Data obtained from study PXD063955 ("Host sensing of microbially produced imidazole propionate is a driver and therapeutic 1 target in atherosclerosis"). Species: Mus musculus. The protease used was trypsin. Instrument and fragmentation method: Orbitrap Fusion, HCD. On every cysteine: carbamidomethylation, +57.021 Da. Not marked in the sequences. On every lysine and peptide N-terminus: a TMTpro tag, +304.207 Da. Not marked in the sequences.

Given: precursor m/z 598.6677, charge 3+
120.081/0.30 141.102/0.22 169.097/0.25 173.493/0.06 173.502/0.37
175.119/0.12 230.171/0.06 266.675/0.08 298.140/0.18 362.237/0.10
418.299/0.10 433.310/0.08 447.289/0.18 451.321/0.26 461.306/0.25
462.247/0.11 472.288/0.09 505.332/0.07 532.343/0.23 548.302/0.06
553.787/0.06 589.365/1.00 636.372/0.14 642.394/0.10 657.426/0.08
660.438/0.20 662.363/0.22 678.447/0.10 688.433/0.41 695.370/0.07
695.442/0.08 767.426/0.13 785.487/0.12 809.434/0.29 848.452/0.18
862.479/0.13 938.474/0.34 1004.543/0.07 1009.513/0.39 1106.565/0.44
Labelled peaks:
| m/z | ion |
|---|---|
| 120.08 | imm F |
| 141.10 | internal PA-CO |
| 169.10 | internal PA |
| 175.12 | y1 |
| 298.14 | internal PAE |
| 362.24 | b1 |
| 433.31 | a2 |
| 461.31 | b2 |
| 462.25 | y3 |
| 532.34 | b3 |
| 553.79 | y9²⁺ |
| 589.37 | b4 |
| 660.44 | a5 |
| 662.36 | y5 |
| 688.43 | b5 |
| 785.49 | b6 |
| 809.43 | y6 |
| 938.47 | y7 |
| 1009.51 | y8 |
| 1106.57 | y9 |
Putative peptide: GVAGVPAEFSIWTR, 99%
Error: +0.9 ppm
Matched intensity: 69%
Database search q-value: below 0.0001
Protein match: Filamin-C (Flnc, Q8VHX6)
Protein's organism: Mus musculus
Observed mass: 1792.981 Da
Order not fixed by the main ion series: S10-I11, W12-T13